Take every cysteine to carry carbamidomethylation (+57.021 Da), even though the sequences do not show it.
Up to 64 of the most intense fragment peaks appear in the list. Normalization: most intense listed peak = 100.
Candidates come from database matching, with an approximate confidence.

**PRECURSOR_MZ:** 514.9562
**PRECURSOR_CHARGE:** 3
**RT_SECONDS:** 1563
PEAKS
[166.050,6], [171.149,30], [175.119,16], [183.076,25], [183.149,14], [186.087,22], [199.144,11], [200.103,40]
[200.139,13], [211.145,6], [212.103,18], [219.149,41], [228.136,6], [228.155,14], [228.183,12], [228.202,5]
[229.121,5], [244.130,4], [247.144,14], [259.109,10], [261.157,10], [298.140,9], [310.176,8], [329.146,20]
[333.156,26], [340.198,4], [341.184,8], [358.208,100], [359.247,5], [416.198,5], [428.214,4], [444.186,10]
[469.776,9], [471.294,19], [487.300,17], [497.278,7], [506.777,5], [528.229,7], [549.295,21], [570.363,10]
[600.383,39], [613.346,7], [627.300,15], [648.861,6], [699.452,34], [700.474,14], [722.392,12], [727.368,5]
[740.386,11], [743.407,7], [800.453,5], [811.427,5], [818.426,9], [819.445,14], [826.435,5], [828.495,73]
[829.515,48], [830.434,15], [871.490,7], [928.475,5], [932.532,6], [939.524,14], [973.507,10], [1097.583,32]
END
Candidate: VFAKPEATEVIPNK
Confidence: 0.99
Chemical formula: C71H115N17O21
Calculated monoisotopic mass: 1541.8453 Da
Precursor mass error: +0.9 ppm
Matched intensity: 35%
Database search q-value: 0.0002
From protein: Basal cell adhesion molecule (BCAM, A0A9L0SUV9)
Position in protein: 162-175
Protein's organism: Equus caballus
Measured neutral mass: 1541.847 Da
Fragment matches: 219.149 -> a2, 244.130 -> y2-NH3, 247.144 -> b2, 261.157 -> y2, 298.140 -> int. PEA, 340.198 -> y3-H2O, 341.184 -> y3-NH3, 358.208 -> y3, 471.294 -> y4, 528.229 -> int. PEATE, 549.295 -> y10^2, 570.363 -> y5, 613.346 -> y11^2, 627.300 -> int. PEATEV, 648.861 -> y12^2, 722.392 -> y13^2, 743.407 -> b7, 800.453 -> y7, 826.435 -> b8-H2O, 871.490 -> y8, 973.507 -> b9, 1097.583 -> y10
Likely interfering peptide: AQEVLQAIR, charge 2, m/z 514.30; its peaks: 175.119 -> y1, 200.103 -> b2, 329.146 -> b3, 428.214 -> b4, 487.300 -> y4, 600.383 -> y5, 699.452 -> y6, 828.495 -> y7

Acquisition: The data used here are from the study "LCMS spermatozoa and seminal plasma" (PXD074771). Organism(s): Equus caballus. Experimental condition: material: seminal plasma. Cleavage enzyme: trypsin. Instrument = Q Exactive HF; fragmentation = HCD.